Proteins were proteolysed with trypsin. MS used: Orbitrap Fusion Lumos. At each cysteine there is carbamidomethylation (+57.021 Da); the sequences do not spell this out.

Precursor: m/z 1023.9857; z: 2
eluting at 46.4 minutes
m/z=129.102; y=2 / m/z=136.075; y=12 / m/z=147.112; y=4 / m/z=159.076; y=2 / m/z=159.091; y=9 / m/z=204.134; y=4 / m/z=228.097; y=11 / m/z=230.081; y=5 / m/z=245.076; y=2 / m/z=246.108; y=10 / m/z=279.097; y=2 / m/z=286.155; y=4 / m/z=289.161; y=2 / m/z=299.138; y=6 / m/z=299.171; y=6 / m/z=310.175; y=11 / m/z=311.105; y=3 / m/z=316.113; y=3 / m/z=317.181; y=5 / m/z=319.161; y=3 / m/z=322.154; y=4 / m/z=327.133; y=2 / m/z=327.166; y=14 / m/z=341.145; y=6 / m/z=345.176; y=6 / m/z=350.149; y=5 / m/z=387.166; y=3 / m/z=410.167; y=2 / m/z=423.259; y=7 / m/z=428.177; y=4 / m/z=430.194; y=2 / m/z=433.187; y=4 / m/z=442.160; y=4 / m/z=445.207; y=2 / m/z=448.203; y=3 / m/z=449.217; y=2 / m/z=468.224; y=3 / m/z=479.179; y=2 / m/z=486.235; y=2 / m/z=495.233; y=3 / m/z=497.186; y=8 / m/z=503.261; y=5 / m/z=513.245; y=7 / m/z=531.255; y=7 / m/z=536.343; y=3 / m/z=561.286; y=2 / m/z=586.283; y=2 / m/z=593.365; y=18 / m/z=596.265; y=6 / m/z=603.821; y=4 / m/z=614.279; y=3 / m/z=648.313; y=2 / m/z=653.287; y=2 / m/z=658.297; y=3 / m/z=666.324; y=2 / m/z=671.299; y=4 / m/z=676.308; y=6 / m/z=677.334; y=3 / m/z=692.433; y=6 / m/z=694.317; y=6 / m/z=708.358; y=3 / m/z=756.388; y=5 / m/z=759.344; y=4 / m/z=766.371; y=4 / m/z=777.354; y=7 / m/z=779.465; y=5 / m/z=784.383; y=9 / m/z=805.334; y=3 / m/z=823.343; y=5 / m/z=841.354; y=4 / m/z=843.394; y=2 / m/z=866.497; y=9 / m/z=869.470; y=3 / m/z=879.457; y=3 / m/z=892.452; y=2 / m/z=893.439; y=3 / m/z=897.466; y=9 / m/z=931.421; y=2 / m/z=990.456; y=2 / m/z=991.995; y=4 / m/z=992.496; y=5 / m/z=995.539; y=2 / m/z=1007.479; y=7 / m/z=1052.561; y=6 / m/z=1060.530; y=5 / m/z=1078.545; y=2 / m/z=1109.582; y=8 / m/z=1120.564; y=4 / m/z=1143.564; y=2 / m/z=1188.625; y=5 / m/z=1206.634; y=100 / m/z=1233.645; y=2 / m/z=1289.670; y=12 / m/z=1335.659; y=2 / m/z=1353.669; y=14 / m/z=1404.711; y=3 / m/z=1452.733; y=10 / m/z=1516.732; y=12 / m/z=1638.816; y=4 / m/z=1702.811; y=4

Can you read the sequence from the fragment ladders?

The precursor sits at m/z 1023.9857 with charge 2+, so the neutral mass is 2045.957 Da.

y series read C-terminus first; origin at water plus a proton (19.018):
y1 147.112: +128.094 = K
y2 310.175: +163.063 = Y
y3 423.259: +113.084 = L/I
y4 536.343: +113.084 = L/I
y5 593.365: +57.022 = G
y6 692.433: +99.068 = V
y7 779.465: +87.032 = S
y8 866.497: +87.032 = S
y9 995.539: +129.042 = E
y10 1052.561: +57.022 = G
y11 1109.582: +57.021 = G
y12 1206.634: +97.052 = P
y13 1353.669: +147.035 = M(+15.99)
y14 1516.732: +163.063 = Y
y15 1702.811: +186.079 = W
Gap between the last y ion and the whole peptide (MH+): 344.15 = residues not identified by this step

b series, N-terminal end first, starting from the mass of a proton (1.007):
b2 159.076: +158.069 = a gap that could be A + S, or G + T
b3 246.108: +87.032 = S
b4 345.176: +99.068 = V
b5 531.255: +186.079 = W
b6 694.317: +163.062 = Y
b7 841.354: +147.037 = M(+15.99)

Putting the steps together: <gap 158.069>SVWYM[+15.9949]PGGESSVGLLYK. This is not a full sequence. Read L as L or I.

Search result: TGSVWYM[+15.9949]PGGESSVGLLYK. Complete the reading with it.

Gap 158.069 -> TG (158.069)
The whole peptide comes to 2045.977 Da, against 2045.957 measured.

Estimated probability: 90%
Annotated peaks:
ion	m/z
y1	147.112
y2	310.175
y3	423.259
y4	536.343
y5	593.365
y6	692.433
y7	779.465
y8	866.497
y9	995.539
y10	1052.561
y11	1109.582
y12	1206.634
y12++	603.821
y13	1353.669
y13++	677.334
y14	1516.732
y15	1702.811
b2	159.076
b3	246.108
b4	345.176
b5	531.255
b6	694.317
b7	841.354
y1-H2O	129.102
y12-H2O	1188.625
y13-CH4SO	1289.670
y13-H2O	1335.659
y14-CH4SO	1452.733
y15-CH4SO	1638.816
y15-NH3++	843.394
b3-H2O	228.097
b4-H2O	327.166
b5-H2O	513.245
b6-H2O	676.308
b7-CH4SO	777.354
b7-H2O	823.343
a4	317.181
a5	503.261
a6	666.324
precursor-CH4SO++	991.995
VW internal	286.155
YM[+15.9949] internal	311.105
WY-CO internal	322.154
PGGE internal	341.145
WY internal	350.149
PGGES internal	428.177
VWY internal	449.217
WYM[+15.9949] internal	497.186
imm. Y	136.075
imm. W	159.091
precursor-CH4SO++ isotope	992.496